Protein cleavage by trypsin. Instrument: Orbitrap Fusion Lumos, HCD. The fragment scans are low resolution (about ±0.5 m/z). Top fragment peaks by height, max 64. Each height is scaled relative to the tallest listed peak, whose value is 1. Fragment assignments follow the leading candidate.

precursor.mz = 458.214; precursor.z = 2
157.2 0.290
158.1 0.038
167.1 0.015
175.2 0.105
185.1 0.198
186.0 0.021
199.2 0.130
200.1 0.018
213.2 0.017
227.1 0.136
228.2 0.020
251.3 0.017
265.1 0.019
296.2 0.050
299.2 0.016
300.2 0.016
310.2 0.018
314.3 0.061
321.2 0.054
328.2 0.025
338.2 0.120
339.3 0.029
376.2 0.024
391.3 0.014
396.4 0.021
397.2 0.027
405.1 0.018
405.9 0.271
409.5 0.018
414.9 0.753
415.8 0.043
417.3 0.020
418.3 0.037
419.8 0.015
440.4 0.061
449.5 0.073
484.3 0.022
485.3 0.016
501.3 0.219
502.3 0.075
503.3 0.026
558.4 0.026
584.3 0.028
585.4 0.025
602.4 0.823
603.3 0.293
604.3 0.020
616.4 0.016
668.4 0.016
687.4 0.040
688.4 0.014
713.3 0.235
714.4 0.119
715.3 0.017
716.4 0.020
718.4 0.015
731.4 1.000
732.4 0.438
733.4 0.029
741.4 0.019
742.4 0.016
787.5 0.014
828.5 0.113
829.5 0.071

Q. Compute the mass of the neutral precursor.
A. A neutral mass of 914.413 Da follows from (m/z − 1.00728) × 2.

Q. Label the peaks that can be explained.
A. y1 = 175.2; y2 = 338.2; y3 = 501.3; y4 = 602.4; y5 = 731.4; y6 = 828.5; y6(2+) = 414.9; b2 = 185.1; b3 = 314.3; y2-NH3 = 321.2; y3-NH3 = 484.3; y4-H2O = 584.3; y6-H2O(2+) = 405.9; b3-H2O = 296.2; b4-H2O = 397.2; a2 or y1-H2O = 157.2; y5-H2O or a6 = 713.3; y3 iso1 = 502.3; y4 iso1 = 603.3; y5 iso1 = 732.4; y6 iso1 = 829.5

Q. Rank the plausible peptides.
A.
1. SPETYYR | almost certain